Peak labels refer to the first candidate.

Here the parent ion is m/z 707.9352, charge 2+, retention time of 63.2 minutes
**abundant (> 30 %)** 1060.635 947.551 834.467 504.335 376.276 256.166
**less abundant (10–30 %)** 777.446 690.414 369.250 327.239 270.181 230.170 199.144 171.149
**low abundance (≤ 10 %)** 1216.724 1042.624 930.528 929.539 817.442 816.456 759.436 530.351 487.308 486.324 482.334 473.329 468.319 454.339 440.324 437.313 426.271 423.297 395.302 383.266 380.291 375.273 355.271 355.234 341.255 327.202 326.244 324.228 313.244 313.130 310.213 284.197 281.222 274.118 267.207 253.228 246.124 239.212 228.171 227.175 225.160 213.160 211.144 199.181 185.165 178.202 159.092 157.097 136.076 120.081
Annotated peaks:
  376.28 y(1) +K(+229.16)
  504.34 y(2) +Q
  690.41 y(3) +W
  777.45 y(4) +S
  834.47 y(5) +G
  947.55 y(6) +L
  1060.64 y(7) +L
  1216.72 y(9) +GV
  199.14 b(2) +VV
  256.17 b(3) +G
  355.23 b(4) +V
  468.32 b(5) +L
  486.32 y(2)-H2O
  487.31 y(2)-NH3
  759.44 y(4)-H2O
  816.46 y(5)-H2O
  817.44 y(5)-NH3
  929.54 y(6)-H2O
  930.53 y(6)-NH3
  1042.62 y(7)-H2O
  171.15 a(2)
  228.17 a(3)
  327.24 a(4)
  440.32 a(5)
  157.10 internal VG
  185.17 internal VL-CO
  199.18 internal LL-CO
  213.16 internal VL
  227.18 internal LL
  246.12 internal SW-CO
  270.18 internal GVL
  274.12 internal SW
  284.20 internal LLG
  326.24 internal VLL
  369.25 internal VGVL
  383.27 internal GVLL
  159.09 immonium W
  230.17 tag ion
Likeliest peptide: VVGVLLGSWQK(+229.16)
Confidence: 0.99
Modified residues: a TMT 6/10/11-plex tag on K11
Calculated monoisotopic mass: 1413.8547 Da
Mass error: +0.8 ppm
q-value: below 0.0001
Species: Mus musculus
Residues whose order the peaks leave open: none

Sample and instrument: The sample was sourced from Mus musculus. The peptides come from proteins digested with trypsin. Instrument and fragmentation method: Orbitrap Fusion Lumos, HCD.